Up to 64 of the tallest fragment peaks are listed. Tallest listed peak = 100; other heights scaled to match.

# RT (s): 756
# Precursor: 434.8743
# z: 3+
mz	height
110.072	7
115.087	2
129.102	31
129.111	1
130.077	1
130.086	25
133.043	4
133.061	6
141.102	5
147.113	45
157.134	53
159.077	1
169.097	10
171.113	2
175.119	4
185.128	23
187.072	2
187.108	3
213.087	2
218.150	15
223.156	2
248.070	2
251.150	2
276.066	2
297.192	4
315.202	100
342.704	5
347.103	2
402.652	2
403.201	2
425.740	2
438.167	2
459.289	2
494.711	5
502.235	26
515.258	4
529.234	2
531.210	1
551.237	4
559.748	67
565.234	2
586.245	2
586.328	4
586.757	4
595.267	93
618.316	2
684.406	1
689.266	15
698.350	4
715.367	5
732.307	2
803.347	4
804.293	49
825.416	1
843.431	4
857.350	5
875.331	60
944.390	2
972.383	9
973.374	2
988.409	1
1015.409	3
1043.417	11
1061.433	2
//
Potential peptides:
1) LADC[+57.0215]QERDPAK, probability 99%
Chemical formula: C52H87N17O20S
Theoretical neutral mass: 1301.6034 Da
Mass error: -1.8 ppm
Bonds covered: 9 of 10
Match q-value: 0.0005
Precursor neutral mass: 1301.601 Da
Fragment matches: 129.102 = y(1)-H2O; 130.086 = y(1)-NH3; 133.043 = imm C(cam); 141.102 = internal-PA-CO; 147.113 = y(1); 157.134 = a(2); 159.077 = internal-AD-CO; 169.097 = internal-PA; 185.128 = b(2); 187.072 = internal-AD; 213.087 = internal-DP; 218.150 = y(2); 248.070 = internal-DC[+57.0215]-CO; 276.066 = internal-DC[+57.0215]; 297.192 = y(3)-H2O; 315.202 = y(3); 347.103 = internal-ADC[+57.0215]; 494.711 = b(8)++; 502.235 = y(8)++; 529.234 = internal-QERD; 551.237 = y(9)-NH3++; 559.748 = y(9)++; 586.328 = y(5); 586.757 = y(10)-NH3++; 595.267 = y(10)++; 698.350 = y(6)-NH3; 715.367 = y(6); 825.416 = y(7)-H2O; 843.431 = y(7); 988.409 = b(8)

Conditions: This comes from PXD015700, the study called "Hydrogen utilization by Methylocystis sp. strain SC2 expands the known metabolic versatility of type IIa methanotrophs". The biological material was derived from Methylocystis hydrogenophila. Recorded for this sample: strain: SC2; material: cells. The proteins had been digested by trypsin. Mass spectrometer: Q Exactive.